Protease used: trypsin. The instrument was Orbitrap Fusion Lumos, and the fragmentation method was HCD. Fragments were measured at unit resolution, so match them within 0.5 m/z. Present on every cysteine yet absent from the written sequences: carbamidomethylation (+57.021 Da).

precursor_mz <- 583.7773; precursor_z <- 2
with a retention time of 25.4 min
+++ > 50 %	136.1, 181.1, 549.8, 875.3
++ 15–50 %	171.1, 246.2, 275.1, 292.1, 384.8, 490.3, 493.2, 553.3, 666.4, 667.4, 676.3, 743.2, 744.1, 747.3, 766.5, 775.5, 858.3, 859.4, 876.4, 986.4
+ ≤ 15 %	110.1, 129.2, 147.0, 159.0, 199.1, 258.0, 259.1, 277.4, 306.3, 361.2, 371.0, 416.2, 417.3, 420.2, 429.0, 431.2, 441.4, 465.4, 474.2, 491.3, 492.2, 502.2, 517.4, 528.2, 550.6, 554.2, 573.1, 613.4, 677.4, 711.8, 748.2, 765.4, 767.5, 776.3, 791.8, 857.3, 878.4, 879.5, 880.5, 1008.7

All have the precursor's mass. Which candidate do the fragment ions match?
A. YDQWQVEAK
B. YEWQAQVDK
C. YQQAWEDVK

Candidate C, YQQAWEDVK.

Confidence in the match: 99%
Peaks accounted for:
129.2,y1-18
147.0,y1
159.0,Imm-W
246.2,y2
275.1,b2-17
292.1,b2
361.2,y3
420.2,b3
474.2,b4-17
490.3,y4
502.2,y8^2+
676.3,y5
677.4,y5 M+1
747.3,y6
748.2,y6 M+1
875.3,y7
876.4,y7 M+1
986.4,y8-17